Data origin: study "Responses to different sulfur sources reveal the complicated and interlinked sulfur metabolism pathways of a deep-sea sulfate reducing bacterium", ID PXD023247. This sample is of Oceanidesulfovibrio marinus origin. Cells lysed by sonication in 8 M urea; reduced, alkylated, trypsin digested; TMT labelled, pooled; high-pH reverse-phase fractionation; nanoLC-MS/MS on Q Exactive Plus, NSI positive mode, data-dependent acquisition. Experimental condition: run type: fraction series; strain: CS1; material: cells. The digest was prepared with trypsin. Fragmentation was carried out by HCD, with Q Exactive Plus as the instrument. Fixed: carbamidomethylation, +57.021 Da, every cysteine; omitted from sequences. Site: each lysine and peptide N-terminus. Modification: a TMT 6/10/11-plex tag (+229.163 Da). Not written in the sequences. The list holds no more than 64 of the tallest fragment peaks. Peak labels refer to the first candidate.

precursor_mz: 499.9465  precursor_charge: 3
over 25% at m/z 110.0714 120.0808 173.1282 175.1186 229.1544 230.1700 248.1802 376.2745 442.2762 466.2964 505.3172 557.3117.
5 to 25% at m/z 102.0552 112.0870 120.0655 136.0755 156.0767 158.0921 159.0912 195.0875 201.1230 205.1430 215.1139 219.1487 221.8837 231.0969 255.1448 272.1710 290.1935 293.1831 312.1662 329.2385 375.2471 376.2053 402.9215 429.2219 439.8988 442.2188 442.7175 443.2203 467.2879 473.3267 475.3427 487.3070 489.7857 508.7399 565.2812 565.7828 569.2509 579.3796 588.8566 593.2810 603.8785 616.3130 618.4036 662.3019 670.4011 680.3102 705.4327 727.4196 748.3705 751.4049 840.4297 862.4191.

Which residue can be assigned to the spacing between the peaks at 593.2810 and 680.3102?
The separation is 87.0292, consistent with serine (S) at residue mass 87.0320.

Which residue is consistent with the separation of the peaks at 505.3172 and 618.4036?
The residue matching the gap of 113.0864 is leucine or isoleucine (L/I), residue mass 113.0841.

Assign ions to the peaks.
y1	376.2745
y2	505.3172
whole tag	230.1700
b4	680.3102
y4	705.4327
y2-H2O	487.3070
E immonium	102.0552
b3	593.2810
b6-H2O	862.4191
y3	618.4036
a3	565.2812
b4-CH4SO	616.3130
b4-H2O	662.3019

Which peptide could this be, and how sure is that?
M(ox)TDSISIEK - 99%

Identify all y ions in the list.
y1, y2, y3 and y4.

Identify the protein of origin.
DNA gyrase subunit A (gyrA, A0ABX6NHL1), residues 1 to 9.

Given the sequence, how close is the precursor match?
A theoretical m/z of 499.9460 puts the error at +1.0 ppm.